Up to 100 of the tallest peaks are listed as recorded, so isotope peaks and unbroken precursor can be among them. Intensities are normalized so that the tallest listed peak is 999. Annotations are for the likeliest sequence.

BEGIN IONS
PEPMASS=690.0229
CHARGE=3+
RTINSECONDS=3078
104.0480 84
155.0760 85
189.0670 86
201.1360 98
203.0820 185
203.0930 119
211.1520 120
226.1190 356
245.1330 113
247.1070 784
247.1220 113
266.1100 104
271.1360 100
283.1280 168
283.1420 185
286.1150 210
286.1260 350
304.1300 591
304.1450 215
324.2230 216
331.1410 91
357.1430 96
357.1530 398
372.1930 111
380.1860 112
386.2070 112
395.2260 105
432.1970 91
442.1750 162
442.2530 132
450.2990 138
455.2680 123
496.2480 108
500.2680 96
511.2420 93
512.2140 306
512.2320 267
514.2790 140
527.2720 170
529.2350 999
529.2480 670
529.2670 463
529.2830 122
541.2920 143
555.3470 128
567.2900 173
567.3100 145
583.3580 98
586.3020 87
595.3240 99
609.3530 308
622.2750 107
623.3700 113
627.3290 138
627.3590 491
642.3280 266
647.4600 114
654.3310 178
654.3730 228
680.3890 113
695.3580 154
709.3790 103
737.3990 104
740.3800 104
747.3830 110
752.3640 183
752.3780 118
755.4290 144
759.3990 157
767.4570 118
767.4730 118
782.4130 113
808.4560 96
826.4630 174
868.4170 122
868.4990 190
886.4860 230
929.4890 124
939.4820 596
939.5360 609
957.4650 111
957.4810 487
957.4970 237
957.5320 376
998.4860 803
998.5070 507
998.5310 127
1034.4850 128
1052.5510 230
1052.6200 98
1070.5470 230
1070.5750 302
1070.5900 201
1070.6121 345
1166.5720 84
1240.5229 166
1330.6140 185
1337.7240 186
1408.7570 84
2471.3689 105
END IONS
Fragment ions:
mz,ion
203.08,b2
247.11,y2
283.14,int(PQG)
286.13,b3-H2O
304.13,b3
331.14,int(MQA)
432.20,y4
455.27,int(PLLM)
496.25,b5-H2O
512.21,y5-NH3
514.28,b5
529.25,y5
609.35,b6-H2O
627.36,b6
642.33,y6
654.37,int(PLLMQA)
740.38,b7-H2O
868.42,b8-H2O
886.49,b8
929.49,a9
939.48,b9-H2O
957.50,b9
998.49,y10
1052.55,b10-H2O
1070.58,b10
1337.72,b13-H2O
1408.76,b14-H2O
Likeliest peptide: MATPLLMQALPMGALPQGPM
Conf.: 99%
Competing matches: none close
Modified residues: none
Precursor mass error: +3.8 ppm
Intensity explained: 38%
Bonds covered: 11 of 19
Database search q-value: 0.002
Protein's organism: Homo sapiens

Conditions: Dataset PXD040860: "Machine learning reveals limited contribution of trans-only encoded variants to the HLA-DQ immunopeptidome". Origin (species): Homo sapiens. Conditions of this sample: run type: fraction series; strain: IHW09093; material: HLA-homozygous B lymphoblastoid cells; medium: RPMI with 15% fetal bovine serum and sodium pyruvate; extract: HLA-DQ-bound peptides (SPVL3 antibody affinity eluate); fraction: RP-HPLC fraction 28. Keep in mind that nobody digested this sample with a protease before measuring it. Measurements were performed with TripleTOF 5600 as the instrument.